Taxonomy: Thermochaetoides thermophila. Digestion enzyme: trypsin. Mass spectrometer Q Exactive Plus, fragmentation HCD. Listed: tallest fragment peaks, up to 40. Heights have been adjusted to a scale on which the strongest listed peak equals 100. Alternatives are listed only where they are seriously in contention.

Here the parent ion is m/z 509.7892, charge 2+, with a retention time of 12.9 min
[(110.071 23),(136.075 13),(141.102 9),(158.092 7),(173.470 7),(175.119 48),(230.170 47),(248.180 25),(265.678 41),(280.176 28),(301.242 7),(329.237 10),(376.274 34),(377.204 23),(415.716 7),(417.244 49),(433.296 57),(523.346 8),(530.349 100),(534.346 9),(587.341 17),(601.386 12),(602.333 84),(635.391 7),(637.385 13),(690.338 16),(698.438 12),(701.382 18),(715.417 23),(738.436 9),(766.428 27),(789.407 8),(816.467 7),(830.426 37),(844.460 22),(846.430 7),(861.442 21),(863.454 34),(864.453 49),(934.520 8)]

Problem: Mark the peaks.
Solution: y_1 +R at 175.12; y_3 +LE at 417.24; y_6 +SAD at 690.34; b_1 +(+229.16)-V at 329.24; b_4 +SAD at 602.33; b_5 +L at 715.42; b_6 +E at 844.46; y_1-NH3 at 158.09; a_1 at 301.24; a_6 at 816.47; intact tag at 230.17

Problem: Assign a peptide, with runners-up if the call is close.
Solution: (+229.16)-VSADLER, 90%

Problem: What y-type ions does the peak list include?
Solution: y1, y3 and y6.